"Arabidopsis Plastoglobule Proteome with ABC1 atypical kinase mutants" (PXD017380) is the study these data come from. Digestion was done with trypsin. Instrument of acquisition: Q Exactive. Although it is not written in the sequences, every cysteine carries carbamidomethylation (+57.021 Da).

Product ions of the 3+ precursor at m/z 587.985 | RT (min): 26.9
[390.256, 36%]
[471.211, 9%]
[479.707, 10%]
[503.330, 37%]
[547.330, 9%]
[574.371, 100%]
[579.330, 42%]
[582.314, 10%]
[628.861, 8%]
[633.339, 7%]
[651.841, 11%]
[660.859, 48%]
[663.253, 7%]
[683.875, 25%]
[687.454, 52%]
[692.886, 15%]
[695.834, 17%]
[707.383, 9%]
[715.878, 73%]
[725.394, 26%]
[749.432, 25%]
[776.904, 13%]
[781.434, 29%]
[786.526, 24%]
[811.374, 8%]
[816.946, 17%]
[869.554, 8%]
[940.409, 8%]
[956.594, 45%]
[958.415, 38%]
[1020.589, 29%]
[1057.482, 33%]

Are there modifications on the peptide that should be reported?
Yep: oxidation on M8.

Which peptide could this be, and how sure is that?
- EAIQYHSM[Oxidation]VLAISKR, 0.99

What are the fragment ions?
y4 = 503.33 | y5 = 574.37 | y6 = 687.45 | y7 = 786.53 | y9 = 1020.59 | y10(2+) = 579.33 | y11(2+) = 660.86 | y13(2+) = 781.43 | y14(2+) = 816.95 | y8-CH4SO = 869.55 | y9-CH4SO = 956.59 | y10-CH4SO(2+) = 547.33 | y11-CH4SO(2+) = 628.86 | y12-H2O(2+) = 715.88 | y13-CH4SO(2+) = 749.43 | b7-H2O = 811.37 | b8-H2O = 958.42 | b8-H2O(2+) = 479.71 | b9-H2O = 1057.48 | parent-NH3(3+) = 582.31

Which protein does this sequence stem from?
Protein FLUORESCENT IN BLUE LIGHT, chloroplastic (FLU, Q940U6), residues 261 to 275.

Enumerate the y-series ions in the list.
y4, y5, y6, y7, y9, y10, y11, y13 and y14.

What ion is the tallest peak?
m/z 574.371 is identified as y5, representing the last 5 residues (AISKR), charge 1+.